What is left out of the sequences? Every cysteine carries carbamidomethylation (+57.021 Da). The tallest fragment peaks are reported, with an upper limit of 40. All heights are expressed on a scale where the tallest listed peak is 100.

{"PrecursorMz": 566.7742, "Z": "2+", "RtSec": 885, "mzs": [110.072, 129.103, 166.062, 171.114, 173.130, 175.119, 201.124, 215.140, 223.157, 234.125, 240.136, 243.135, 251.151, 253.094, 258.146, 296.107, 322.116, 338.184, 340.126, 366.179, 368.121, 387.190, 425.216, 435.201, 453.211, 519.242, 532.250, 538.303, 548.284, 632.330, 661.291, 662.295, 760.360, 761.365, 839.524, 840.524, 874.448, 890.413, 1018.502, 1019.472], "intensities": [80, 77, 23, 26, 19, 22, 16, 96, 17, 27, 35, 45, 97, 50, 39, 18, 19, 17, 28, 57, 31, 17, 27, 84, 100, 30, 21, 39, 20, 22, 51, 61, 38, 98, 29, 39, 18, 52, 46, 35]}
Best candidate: LEEELDQEK, probability 99%
Modifications: none
Molecular formula: C47H77N11O21
Calculated mass: 1131.5295 Da
Precursor mass error: +3.8 ppm
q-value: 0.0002
Source protein: Rho GTPase-activating protein 22 (ARHGAP22, Q7Z5H3)
Species: Homo sapiens
Measured neutral mass: 1131.534 Da
Fragment annotation: y1-H2O 129.103, a2 215.140, b2 243.135, y2-H2O 258.146, y3-NH3 387.190, y4 519.242, y5 632.330, y6 761.365, y7 890.413, y8 1019.472

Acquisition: The sample was prepared from Homo sapiens. Sample details: strain: 293T; material: cell lysate; genotype: FLAG-DDHD2 overexpression; treatment: oleic acid; extract: anti-FLAG immunoprecipitation. Peptides were produced with trypsin as the protease. Instrument: Orbitrap Fusion Lumos; fragmentation: HCD.